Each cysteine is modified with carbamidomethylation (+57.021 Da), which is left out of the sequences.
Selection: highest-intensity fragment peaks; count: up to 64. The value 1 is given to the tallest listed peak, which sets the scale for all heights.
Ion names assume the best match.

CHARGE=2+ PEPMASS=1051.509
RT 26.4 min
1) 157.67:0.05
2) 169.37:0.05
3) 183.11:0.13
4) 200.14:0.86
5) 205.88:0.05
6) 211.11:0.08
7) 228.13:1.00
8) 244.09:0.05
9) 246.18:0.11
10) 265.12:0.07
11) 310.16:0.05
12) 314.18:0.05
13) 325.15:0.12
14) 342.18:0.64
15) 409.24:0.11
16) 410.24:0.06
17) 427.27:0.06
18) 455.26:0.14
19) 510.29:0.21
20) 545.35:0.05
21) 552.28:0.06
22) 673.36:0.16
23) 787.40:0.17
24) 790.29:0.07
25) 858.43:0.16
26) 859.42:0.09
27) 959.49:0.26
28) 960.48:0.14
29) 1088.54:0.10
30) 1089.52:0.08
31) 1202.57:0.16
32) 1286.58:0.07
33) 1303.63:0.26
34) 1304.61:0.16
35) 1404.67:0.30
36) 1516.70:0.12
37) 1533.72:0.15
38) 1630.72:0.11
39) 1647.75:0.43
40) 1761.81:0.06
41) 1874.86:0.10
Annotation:
200.14 → a2
211.11 → b2-NH3
228.13 → b2
244.09 → NE internal
246.18 → y2
265.12 → YT internal
314.18 → a3
325.15 → b3-NH3
342.18 → b3
409.24 → y3
427.27 → a4
455.26 → b4
510.29 → y4
552.28 → b5-NH3
673.36 → y5
787.40 → y6
858.43 → y7
959.49 → y8
1088.54 → y9
1202.57 → y10
1286.58 → y11-NH3
1303.63 → y11
1404.67 → y12
1516.70 → y13-NH3
1533.72 → y13
1630.72 → y14-NH3
1647.75 → y14
1874.86 → y16
Sequences that fit:
  NININETTNETANYTYVK (0.99)
Elemental formula: C90H140N24O34
Calculated mass: 2100.9964 Da
Bond coverage: 15 of 17
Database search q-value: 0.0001
Neutral mass: 2101.003 Da
Stretches of unproven order: N1-I2, V17-K18

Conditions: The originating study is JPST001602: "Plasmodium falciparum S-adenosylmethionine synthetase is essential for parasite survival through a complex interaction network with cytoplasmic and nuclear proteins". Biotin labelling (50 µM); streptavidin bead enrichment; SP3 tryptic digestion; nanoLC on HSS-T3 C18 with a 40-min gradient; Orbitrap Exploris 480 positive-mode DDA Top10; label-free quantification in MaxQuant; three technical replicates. Proteins were subjected to digestion with trypsin. The technique used to fragment the peptides was HCD.